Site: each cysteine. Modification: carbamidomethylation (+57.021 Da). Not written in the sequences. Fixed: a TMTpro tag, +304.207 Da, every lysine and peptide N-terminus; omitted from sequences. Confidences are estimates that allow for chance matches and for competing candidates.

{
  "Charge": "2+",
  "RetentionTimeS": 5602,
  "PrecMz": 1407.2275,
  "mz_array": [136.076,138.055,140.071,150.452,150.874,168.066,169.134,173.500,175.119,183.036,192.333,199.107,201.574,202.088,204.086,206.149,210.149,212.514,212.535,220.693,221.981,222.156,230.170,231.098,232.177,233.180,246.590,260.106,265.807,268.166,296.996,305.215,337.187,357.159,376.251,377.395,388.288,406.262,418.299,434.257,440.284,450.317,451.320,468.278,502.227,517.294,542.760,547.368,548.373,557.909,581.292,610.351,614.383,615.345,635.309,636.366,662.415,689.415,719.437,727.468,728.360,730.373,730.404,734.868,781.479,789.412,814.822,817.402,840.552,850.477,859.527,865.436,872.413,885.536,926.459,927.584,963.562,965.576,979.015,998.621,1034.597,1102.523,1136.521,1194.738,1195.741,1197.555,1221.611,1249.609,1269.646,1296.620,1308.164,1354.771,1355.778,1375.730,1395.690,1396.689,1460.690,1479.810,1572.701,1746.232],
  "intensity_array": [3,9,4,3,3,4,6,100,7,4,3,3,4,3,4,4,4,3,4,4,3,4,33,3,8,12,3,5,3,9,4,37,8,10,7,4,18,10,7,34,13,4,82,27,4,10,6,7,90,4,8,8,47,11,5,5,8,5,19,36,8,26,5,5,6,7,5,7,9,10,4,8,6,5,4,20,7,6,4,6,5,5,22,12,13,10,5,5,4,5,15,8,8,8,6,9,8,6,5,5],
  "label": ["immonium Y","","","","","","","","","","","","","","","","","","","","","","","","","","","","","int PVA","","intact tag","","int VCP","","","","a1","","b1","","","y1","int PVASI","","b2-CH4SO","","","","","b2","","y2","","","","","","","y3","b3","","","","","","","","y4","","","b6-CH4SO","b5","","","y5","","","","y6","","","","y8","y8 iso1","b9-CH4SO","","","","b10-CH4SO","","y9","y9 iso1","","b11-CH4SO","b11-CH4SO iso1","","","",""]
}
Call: EM[Oxidation]FGSGTACVVCPVASILYK 0.99
Molecular formula: C112[13C]14H203N25[15N]4O36S3 | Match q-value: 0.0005

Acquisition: The sample analysed here came from Rattus norvegicus. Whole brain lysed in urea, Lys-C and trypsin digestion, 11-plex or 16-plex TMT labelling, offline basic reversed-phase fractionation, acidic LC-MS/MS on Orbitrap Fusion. The sample: material: whole brain. The enzyme used for digestion was trypsin. Acquisition: HCD on Orbitrap Fusion.